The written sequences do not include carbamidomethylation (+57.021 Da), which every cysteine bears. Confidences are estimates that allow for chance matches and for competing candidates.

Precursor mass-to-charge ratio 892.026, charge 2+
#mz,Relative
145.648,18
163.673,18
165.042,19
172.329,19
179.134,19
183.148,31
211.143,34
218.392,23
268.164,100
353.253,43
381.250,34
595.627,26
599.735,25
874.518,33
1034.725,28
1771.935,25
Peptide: [Delta:H(2)C(2)]-LAGINSLTITLLAESLK
Assignment confidence: 0.40
Alternatives: another sequence or form [0.60]
Fragment matches:
183.148 a2
211.143 b2
268.164 b3
353.253 a4
381.250 b4
874.518 y8

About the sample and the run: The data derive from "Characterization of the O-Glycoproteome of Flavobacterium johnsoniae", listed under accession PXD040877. Taxon: Flavobacterium johnsoniae UW101. The sample: strain: UW101; material: soluble fraction; extract: SDS-PAGE gel bands, trypsin digest. Proteolytic enzyme: trypsin. These spectra were measured on Orbitrap Fusion Lumos.